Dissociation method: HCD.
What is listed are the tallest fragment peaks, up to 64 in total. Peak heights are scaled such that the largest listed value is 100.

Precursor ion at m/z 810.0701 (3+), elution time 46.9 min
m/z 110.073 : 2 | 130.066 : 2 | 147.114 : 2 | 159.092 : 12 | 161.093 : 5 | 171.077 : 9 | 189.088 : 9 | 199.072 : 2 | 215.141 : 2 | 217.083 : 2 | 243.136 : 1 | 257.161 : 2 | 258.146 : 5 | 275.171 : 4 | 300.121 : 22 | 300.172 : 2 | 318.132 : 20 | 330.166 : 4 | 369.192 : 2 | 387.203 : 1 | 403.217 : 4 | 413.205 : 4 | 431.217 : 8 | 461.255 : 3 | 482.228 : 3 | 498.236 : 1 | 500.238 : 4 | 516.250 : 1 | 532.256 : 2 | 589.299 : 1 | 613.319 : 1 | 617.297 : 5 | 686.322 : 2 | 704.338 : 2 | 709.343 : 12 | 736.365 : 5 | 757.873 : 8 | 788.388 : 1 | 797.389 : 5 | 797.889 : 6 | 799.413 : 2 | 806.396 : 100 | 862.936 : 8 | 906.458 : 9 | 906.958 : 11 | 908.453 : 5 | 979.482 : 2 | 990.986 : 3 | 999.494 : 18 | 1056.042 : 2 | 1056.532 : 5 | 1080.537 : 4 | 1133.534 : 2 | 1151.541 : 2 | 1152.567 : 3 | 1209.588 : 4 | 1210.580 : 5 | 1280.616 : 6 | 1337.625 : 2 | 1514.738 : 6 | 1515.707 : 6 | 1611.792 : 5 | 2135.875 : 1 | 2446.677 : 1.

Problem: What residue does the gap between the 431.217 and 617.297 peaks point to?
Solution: Gap: 186.080 | Match: tryptophan (W) | Residue mass: 186.079

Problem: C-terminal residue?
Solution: The residue is lysine (K).

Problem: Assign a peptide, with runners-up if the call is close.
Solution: TSELWSLPPHAETATASSTWQK (0.99)

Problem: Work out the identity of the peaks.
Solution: 110.073 -> imm(H); 147.114 -> y1; 159.092 -> imm(W); 161.093 -> a2; 171.077 -> b2-H2O; 189.088 -> b2; 199.072 -> int SE-H2O; 215.141 -> int EL-CO; 217.083 -> int SE; 243.136 -> int EL; 257.161 -> y2-H2O; 258.146 -> y2-NH3; 275.171 -> y2; 300.121 -> b3-H2O; 300.172 -> int LW; 318.132 -> b3; 330.166 -> int SEL; 369.192 -> int LWS-H2O; 387.203 -> int LWS; 413.205 -> b4-H2O; 431.217 -> b4; 461.255 -> y3; 516.250 -> int SELW; 532.256 -> y10-NH3 2+; 589.299 -> a5; 617.297 -> b5; 686.322 -> b6-H2O; 704.338 -> b6; 709.343 -> y13 2+; 736.365 -> y6; 757.873 -> y14 2+; 797.389 -> y15-H2O 2+; 797.889 -> y15-NH3 2+; 799.413 -> b7-H2O; 806.396 -> y15 2+; 862.936 -> y16 2+; 906.458 -> y17 2+; 906.958 -> y17 2+ isotope; 908.453 -> y8; 979.482 -> y9; 990.986 -> y18-NH3 2+; 999.494 -> y18 2+; 1056.042 -> y19 2+; 1080.537 -> y10; 1209.588 -> y11; 1280.616 -> y12; 1514.738 -> y14; 1611.792 -> y15